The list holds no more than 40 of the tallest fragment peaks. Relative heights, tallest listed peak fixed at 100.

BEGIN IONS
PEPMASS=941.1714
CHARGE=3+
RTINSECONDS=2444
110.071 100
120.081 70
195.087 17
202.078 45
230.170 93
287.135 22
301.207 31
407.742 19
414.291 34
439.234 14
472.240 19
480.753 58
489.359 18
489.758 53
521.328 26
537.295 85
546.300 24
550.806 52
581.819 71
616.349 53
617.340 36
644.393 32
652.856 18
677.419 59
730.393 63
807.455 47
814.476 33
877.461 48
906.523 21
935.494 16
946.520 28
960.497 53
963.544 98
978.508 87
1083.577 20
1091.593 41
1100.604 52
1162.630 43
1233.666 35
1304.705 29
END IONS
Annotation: Imm-H at 110.071, Imm-F at 120.081, int(HG) at 195.087, tag ion at 230.170, y3 at 287.135, b1 at 301.207, b2 at 414.291, int(YK[+229.1629]) at 521.328, y8^2+ at 550.806, b4 at 616.349, y4 at 644.393, int(GVYK[+229.1629]) at 677.419, b5 at 730.393, y5 at 807.455, b6 at 877.461, y6 at 906.523, precursor-NH3^3+ at 935.494, y7-NH3 at 946.520, b7-H2O at 960.497, y7 at 963.544, b7 at 978.508, y8-NH3 at 1083.577, b8 at 1091.593, y8 at 1100.604, b9 at 1162.630, b10 at 1233.666, b11 at 1304.705
Proposed peptides:
#1 [+229.1629]-AISDNFTIAAAFGNVHGVYK[+229.1629]PGN	confident
Mods: a TMT 6/10/11-plex tag on the N-terminus and a TMT 6/10/11-plex tag on K20
Formula: C123[13C]8H199N31[15N]2O36
Theoretical neutral mass: 2820.4965 Da
Mass error: -1.4 ppm
Explained intensity: 72%
Bonds covered: 16 of 22
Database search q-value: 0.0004
Residues the ladder does not order: S3-D4, F12-V15, P21-N23

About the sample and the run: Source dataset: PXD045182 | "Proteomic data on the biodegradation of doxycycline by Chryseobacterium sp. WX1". Species of origin: Chryseobacterium sp. P567. Sample details: strain: WX1; material: cells; time: 24 h; medium: doxycycline degradation medium. The enzyme used for digestion was trypsin. The measurements used Orbitrap Exploris 480 as the mass spectrometer and HCD for fragmentation.